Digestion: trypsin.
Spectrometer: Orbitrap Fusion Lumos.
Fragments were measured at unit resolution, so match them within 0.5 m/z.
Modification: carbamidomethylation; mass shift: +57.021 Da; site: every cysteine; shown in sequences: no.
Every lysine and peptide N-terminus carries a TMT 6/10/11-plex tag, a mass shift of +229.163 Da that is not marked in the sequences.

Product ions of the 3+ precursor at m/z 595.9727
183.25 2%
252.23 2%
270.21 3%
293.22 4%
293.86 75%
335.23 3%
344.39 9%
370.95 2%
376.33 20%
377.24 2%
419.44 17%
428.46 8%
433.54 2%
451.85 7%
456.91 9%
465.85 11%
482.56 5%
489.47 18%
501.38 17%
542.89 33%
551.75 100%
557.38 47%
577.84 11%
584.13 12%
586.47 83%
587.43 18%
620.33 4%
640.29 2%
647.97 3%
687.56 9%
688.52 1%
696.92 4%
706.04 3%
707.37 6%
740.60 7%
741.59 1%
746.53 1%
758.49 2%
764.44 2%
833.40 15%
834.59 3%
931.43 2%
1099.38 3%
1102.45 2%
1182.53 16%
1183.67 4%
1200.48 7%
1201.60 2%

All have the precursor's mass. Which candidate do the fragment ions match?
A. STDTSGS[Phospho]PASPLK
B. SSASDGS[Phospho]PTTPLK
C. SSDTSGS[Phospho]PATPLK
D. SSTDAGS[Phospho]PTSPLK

Select C (SSDTSGS[Phospho]PATPLK).

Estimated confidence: high
Peak assignments: 293.86: y3^2, 344.39: y4^2, 376.33: y1, 377.24: y1 iso1, 419.44: y6-H2O^2, 428.46: y6^2, 465.85: b8-H3PO4^2, 489.47: y2, 501.38: b9-H3PO4^2 or b3-H2O, 551.75: b10-H3PO4^2, 584.13: y9^2, 586.47: y3, 587.43: y3 iso1, 620.33: b4, 640.29: b11-H2O^2, 687.56: y4, 688.52: y4 iso1, 696.92: b12-H2O^2, 706.04: b12^2, 707.37: b5, 740.60: y5-H2O, 741.59: y5-H2O iso1, 758.49: y5, 764.44: b6, 833.40: b7-H3PO4, 834.59: b7-H3PO4 iso1, 931.43: b7, 1099.38: b9, 1102.45: b10-H3PO4, 1182.53: b10-H2O, 1183.67: b10-H2O iso1, 1200.48: b10, 1201.60: b10 iso1